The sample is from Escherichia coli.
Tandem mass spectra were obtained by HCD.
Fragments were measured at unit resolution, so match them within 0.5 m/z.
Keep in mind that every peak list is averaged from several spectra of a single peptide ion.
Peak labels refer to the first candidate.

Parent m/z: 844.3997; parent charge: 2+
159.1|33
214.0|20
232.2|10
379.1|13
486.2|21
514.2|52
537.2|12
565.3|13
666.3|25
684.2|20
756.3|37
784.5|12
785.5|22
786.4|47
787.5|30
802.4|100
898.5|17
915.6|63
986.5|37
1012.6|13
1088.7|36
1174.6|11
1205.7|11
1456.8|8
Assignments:
232.2 → y2
802.4 → y7
915.6 → y8
986.5 → y9
1174.6 → y11
514.2 → b4
1456.8 → b13
784.5 → y7-H2O
785.5 → y7-NH3
898.5 → y8-NH3
684.2 → b6-H2O
756.3 → b7-NH3
486.2 → a4
159.1 → Imm-W
Peptide matches:
1. Q[Gln->pyro-Glu]EWSSTAITDRPTVN (90%)
Calculated monoisotopic mass: 1686.7849 Da; Protein: ECA polysaccharide chain length modulation protein (wzzE, P0AG00); Location: 53-67; Taxon: Escherichia coli; Residues whose order the peaks leave open: Q1-S4, S5-T6, T9-T13, V14-N15